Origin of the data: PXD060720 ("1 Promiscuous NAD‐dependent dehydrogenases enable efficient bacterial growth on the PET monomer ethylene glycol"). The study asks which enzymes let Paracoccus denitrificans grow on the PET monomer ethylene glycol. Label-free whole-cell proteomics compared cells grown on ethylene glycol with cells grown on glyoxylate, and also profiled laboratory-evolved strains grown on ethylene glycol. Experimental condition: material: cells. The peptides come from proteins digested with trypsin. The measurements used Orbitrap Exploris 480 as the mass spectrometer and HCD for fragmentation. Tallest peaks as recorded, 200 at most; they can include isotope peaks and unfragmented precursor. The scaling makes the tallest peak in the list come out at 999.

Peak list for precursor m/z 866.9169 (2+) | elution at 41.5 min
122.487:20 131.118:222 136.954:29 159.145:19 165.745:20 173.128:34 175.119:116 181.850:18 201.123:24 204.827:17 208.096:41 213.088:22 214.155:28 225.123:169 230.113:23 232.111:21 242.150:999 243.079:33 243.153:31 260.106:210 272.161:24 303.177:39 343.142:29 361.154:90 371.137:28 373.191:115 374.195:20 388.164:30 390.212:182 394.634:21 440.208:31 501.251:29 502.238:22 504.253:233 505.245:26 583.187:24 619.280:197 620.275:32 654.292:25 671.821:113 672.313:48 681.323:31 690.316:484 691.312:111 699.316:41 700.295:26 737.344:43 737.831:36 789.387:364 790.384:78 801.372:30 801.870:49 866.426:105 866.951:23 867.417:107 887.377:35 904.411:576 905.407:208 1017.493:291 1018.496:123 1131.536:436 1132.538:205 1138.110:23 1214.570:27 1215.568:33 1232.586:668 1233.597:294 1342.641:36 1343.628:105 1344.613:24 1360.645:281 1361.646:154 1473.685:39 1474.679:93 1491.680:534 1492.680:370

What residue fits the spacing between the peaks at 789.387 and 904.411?
The two peaks differ by 115.024; this matches aspartate (D), residue mass 115.027.

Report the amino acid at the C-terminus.
R = arginine.

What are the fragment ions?
mz,ion
175.119,y(1)
303.177,y(3)
390.212,y(4)
504.253,y(5)
619.280,y(6)
690.316,y(7)
789.387,y(8)
904.411,y(9)
1017.493,y(10)
1131.536,y(11)
1232.586,y(12)
1360.645,y(13)
1491.680,y(14)
242.150,b(2)
373.191,b(3)
501.251,b(4)
1343.628,b(12)
672.313,y(7)-H2O
887.377,y(9)-NH3
1214.570,y(12)-H2O
1215.568,y(12)-NH3
1342.641,y(13)-H2O
671.821,y(13)-H2O²⁺
1473.685,y(14)-H2O
737.344,y(14)-H2O²⁺
737.831,y(14)-NH3²⁺
801.372,y(15)-H2O²⁺
801.870,y(15)-NH3²⁺
225.123,b(2)-NH3
699.316,b(6)-NH3
214.155,a(2)
230.113,internal-QT
232.111,internal-QM-CO
260.106,internal-QM
343.142,internal-MQT-H2O
361.154,internal-MQT
388.164,internal-QMQ
243.153,b(2) M+1
374.195,b(3) M+1
790.384,y(8) M+1
905.407,y(9) M+1
1018.496,y(10) M+1
1132.538,y(11) M+1
1233.597,y(12) M+1
1361.646,y(13) M+1
1492.680,y(14) M+1

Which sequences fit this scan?
IQMQTNLDVADNSGAR 0.99

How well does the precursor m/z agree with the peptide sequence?
The m/z should be 866.9178 in theory, so the error is -1.0 ppm.

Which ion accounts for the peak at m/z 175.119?
For m/z 175.119, the assignment is y(1): the last residue (R), charge 1+.

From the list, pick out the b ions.
b2, b3, b4 and b12.

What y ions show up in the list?
y1, y3, y4, y5, y6, y7, y8, y9, y10, y11, y12, y13 and y14.